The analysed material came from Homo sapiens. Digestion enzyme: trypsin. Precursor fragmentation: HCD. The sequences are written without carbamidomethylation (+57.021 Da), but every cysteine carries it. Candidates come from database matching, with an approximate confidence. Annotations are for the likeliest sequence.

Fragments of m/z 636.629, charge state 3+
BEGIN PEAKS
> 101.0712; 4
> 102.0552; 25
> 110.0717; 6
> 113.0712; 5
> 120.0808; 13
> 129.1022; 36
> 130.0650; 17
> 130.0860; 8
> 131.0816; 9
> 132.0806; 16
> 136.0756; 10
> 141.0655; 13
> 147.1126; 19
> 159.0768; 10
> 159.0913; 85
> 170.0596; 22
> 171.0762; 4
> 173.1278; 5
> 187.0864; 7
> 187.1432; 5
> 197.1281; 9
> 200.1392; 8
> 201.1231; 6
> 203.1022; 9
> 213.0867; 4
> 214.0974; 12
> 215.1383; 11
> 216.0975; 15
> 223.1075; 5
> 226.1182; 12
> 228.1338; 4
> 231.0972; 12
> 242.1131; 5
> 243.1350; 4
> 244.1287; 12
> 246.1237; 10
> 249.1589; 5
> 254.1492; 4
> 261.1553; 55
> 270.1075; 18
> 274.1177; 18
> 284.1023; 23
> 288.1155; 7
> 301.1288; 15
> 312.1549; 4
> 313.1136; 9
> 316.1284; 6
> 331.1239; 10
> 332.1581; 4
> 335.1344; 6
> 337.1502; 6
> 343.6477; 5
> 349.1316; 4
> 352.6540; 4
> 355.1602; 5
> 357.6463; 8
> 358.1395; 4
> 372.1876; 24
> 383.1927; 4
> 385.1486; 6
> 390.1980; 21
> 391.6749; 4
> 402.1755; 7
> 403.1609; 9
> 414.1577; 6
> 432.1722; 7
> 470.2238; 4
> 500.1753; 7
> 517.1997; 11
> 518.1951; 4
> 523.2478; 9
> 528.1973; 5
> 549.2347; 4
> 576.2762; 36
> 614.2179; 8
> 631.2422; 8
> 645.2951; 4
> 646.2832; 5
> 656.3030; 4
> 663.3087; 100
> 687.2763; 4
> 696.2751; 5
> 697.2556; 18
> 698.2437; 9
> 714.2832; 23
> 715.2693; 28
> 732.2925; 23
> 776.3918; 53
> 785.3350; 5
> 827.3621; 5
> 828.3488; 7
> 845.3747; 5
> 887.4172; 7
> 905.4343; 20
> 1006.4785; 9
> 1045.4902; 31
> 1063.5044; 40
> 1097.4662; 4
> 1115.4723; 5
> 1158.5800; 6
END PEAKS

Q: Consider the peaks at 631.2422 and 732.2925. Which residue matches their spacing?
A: A gap of 101.0503 fits threonine (T), residue mass 101.0477.

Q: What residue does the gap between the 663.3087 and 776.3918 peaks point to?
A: The separation is 113.0831, consistent with leucine or isoleucine (L/I) at residue mass 113.0841.

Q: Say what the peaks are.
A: {"y_1 +K": 147.1126, "y_2 +N": 261.1553, "y_2²⁺": 131.0816, "y_3 +E": 390.1980, "y_4 +W": 576.2762, "y_5 +S": 663.3087, "y_5²⁺": 332.1581, "y_6 +I": 776.3918, "y_7 +E": 905.4343, "y_8 +T": 1006.4785, "y_9 +G": 1063.5044, "b_2 +WN": 301.1288, "b_3 +T": 402.1755, "b_4 +D": 517.1997, "b_5 +N": 631.2422, "b_6 +T": 732.2925, "b_7 +L": 845.3747, "y_1-H2O": 129.1022, "y_1-NH3": 130.0860, "y_2-NH3": 244.1287, "y_3-H2O": 372.1876, "y_3-NH3²⁺": 187.0864, "y_5-H2O": 645.2951, "y_5-NH3": 646.2832, "y_7-H2O": 887.4172, "y_9-H2O": 1045.4902, "y_9-H2O²⁺": 523.2478, "y_10-H2O": 1158.5800, "b_2-NH3": 284.1023, "b_3-NH3": 385.1486, "b_4-NH3": 500.1753, "b_5-NH3": 614.2179, "b_6-H2O": 714.2832, "b_6-NH3": 715.2693, "b_7-H2O": 827.3621, "b_7-NH3": 828.3488, "int(GT-H2O)": 141.0655, "int(GT)": 159.0768, "int(IS-CO)": 173.1278, "int(TL-CO)": 187.1432, "int(TL-H2O)": 197.1281, "int(IS)": 201.1231, "int(TE-CO)": 203.1022, "int(TE-H2O)": 213.0867, "int(TL)": 215.1383, "int(NT)": 216.0975, "int(TE)": 231.0972, "int(EI)": 243.1350, "int(SW-CO)": 246.1237, "int(SW)": 274.1177, "int(NTD-H2O)": 313.1136, "int(WE)": 316.1284, "int(NTD)": 331.1239, "int(SWE)": 403.1609, "int(TDNT)": 432.1722, "immonium E": 102.0552, "immonium W": 159.0913}

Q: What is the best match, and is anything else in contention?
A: WNTDNTLGTEISWENK
Confidence: firm

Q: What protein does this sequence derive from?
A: Non-selective voltage-gated ion channel VDAC3 (VDAC3, Q9Y277), residues 75 to 90.

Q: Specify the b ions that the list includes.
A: b2, b3, b4, b5, b6 and b7.

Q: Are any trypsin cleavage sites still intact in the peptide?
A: It has none.

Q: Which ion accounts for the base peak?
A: Peak m/z 663.3087 -> y_5: the last 5 residues (SWENK), charge 1+.